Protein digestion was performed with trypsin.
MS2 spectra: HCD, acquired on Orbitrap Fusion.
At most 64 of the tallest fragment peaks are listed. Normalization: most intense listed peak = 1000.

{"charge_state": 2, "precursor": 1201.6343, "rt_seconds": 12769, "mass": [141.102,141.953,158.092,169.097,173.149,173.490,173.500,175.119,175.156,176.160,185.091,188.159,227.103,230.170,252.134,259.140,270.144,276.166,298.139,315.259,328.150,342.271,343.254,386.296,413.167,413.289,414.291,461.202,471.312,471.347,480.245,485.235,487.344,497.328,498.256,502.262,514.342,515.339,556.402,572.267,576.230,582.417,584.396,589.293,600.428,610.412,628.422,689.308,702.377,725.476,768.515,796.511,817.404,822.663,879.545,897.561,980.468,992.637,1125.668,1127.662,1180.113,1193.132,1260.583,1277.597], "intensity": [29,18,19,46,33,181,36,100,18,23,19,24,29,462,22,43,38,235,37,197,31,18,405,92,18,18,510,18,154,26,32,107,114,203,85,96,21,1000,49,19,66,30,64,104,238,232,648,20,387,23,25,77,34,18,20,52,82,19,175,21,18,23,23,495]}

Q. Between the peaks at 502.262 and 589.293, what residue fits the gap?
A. The gap comes to 87.031. The residue that fits is serine (S), residue mass 87.032.

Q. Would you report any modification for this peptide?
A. Yes, a TMT 6/10/11-plex tag on the N-terminus.

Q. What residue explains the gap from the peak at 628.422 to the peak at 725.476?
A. The spacing of 97.054 matches proline (P), whose residue mass is 97.053.

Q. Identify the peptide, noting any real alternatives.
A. [TMT6plex]-LATLPATLDPAEYDISPETR
Estimated confidence: very strong, 99%

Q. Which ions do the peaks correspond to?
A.
141.102	internal PA-CO
158.092	y1-NH3
169.097	internal PA
175.119	y1
185.091	internal SP
227.103	internal PE
230.170	cleaved tag
252.134	internal PAT-H2O
259.140	y2-NH3
270.144	internal PAT
276.166	y2
298.139	internal PAE
315.259	a1
328.150	internal PET
343.254	b1
386.296	a2
413.167	internal DPAE
414.291	b2
461.202	internal PAEY
485.235	y4-NH3
487.344	a3
497.328	b3-H2O
498.256	internal PATLD
502.262	y4
515.339	b3
572.267	y5-NH3
576.230	internal PAEYD
589.293	y5
600.428	a4
610.412	b4-H2O
628.422	b4
689.308	internal PAEYDI
702.377	y6
725.476	b5
768.515	a6
796.511	b6
817.404	y7
879.545	b7-H2O
897.561	b7
980.468	y8
992.637	b8-H2O
1125.668	b9
1193.132	p-NH3^2
1260.583	y11-NH3
1277.597	y11

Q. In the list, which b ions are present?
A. b1, b2, b3, b4, b5, b6, b7 and b9.

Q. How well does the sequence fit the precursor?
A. Theoretical m/z 1201.6363; mass error -1.6 ppm.

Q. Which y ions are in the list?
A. y1, y2, y4, y5, y6, y7, y8 and y11.

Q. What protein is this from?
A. NADH dehydrogenase [ubiquinone] 1 beta subcomplex subunit 4 (NDUFB4, A0A8D1I4J9), residues 11 to 30.